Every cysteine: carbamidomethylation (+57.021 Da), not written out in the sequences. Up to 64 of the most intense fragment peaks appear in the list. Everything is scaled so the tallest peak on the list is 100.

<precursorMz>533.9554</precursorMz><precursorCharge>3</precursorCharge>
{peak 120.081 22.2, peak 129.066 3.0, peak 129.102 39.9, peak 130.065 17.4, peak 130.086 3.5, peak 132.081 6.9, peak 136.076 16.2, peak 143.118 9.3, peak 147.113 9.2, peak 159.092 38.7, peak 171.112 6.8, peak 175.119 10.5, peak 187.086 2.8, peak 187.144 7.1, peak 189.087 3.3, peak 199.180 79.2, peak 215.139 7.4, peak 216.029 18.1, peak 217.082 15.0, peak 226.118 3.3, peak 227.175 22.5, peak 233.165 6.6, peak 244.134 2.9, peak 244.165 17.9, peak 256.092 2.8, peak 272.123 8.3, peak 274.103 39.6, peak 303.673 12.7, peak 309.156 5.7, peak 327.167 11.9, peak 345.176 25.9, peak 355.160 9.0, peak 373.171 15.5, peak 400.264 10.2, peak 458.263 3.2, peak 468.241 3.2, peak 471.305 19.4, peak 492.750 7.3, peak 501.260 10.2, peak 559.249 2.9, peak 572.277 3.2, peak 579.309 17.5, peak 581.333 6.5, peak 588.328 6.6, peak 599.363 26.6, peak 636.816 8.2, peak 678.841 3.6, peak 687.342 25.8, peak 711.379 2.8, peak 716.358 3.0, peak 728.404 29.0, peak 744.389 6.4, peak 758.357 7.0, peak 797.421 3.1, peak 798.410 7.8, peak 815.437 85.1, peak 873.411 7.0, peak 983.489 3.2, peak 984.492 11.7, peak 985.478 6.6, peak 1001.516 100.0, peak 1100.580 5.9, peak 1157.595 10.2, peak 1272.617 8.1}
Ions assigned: [(147.113, "y1"), (244.165, "y2"), (400.264, "y3"), (471.305, "y4"), (599.363, "y5"), (728.404, "y6"), (815.437, "y7"), (1001.516, "y8"), (501.260, "y8^2"), (1100.580, "y9"), (1157.595, "y10"), (579.309, "y10^2"), (1272.617, "y11"), (636.816, "y11^2"), (687.342, "y12^2"), (227.175, "b2"), (678.841, "b12^2"), (129.102, "y1-18"), (130.086, "y1-17"), (711.379, "y6-17"), (797.421, "y7-18"), (798.410, "y7-17"), (984.492, "y8-17"), (492.750, "y8-17^2"), (581.333, "b6-18"), (983.489, "b9-18"), (199.180, "a2"), (187.144, "LT-28 internal"), (189.087, "TD-28 internal"), (215.139, "LT internal"), (217.082, "TD internal"), (256.092, "TDG-18 internal"), (272.123, "DGV internal"), (274.103, "TDG internal"), (373.171, "TDGV internal"), (159.092, "imm. W")]
Putative IDs:
1. ILTDGVWSEQARPK (confidence 99%)
Chemical formula: C71H114N20O22
Calculated monoisotopic mass: 1598.8417 Da
Precursor mass error: +1.7 ppm

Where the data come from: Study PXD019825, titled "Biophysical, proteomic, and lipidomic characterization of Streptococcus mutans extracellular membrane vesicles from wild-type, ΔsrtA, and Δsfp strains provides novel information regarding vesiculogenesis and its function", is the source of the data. Sample origin: Streptococcus mutans serotype C. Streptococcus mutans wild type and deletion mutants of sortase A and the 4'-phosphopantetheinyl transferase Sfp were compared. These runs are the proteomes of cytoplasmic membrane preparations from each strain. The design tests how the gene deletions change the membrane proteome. The digestion used trypsin. Instrument: Q Exactive HF.